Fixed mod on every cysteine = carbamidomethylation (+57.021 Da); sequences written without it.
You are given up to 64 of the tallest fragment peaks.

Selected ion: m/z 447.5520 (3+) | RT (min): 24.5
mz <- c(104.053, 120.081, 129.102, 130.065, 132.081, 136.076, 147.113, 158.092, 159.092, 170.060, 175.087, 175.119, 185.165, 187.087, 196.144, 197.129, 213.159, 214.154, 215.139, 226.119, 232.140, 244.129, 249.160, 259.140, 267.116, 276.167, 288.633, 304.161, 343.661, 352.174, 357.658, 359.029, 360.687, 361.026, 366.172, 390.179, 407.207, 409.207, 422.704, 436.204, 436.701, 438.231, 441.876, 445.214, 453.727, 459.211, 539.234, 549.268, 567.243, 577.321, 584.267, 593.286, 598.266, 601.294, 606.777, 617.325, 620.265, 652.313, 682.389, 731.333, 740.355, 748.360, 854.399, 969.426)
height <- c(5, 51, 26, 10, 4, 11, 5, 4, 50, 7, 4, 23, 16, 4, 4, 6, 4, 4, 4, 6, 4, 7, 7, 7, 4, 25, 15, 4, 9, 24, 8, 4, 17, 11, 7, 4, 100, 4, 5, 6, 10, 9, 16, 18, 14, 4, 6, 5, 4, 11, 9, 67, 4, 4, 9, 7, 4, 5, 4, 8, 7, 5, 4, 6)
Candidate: KDKDNFWMTR [99%]
PTMs: none | Molecular formula: C59H89N17O17S | Calculated monoisotopic mass: 1339.6343 Da | Mass error: -0.1 ppm | Explained intensity: 59% | Source protein: Actin-related protein 2 (ACTR2, P61160) | Protein positions: 366-375 | Observed mass: 1339.634 Da | Residues the ladder does not order: none
Peaks accounted for:
407.207,y(3)
593.286,y(4)
120.081,Imm-F
159.092,Imm-W
276.167,y(2)
175.119,y(1)
441.876,parent-NH3+++
288.633,y(4)-NH3++
606.777,y(9)++
584.267,b(5)-NH3
731.333,b(6)-NH3
259.140,y(2)-NH3
244.129,b(2)
366.172,b(6)-NH3++
740.355,y(5)
226.119,b(2)-H2O
969.426,y(7)
104.053,Imm-M
748.360,b(6)
549.268,y(8)++
598.266,y(9)-NH3++
459.211,b(7)-NH3++
390.179,y(3)-NH3
854.399,y(6)
158.092,y(1)-NH3
601.294,b(5)

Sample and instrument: The analysed material came from Homo sapiens. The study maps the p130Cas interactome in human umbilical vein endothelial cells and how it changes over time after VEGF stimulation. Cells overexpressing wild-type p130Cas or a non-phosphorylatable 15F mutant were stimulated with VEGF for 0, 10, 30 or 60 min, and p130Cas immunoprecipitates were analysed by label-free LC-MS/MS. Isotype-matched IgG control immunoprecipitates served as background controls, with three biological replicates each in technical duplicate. Conditions of this sample: strain: HUVEC; material: endothelial cell lysate immunoprecipitate; treatment: VEGF; time: 60 min; method: nanoLC-MS/MS Q Exactive, label-free DDA. MS/MS fragmentation: HCD.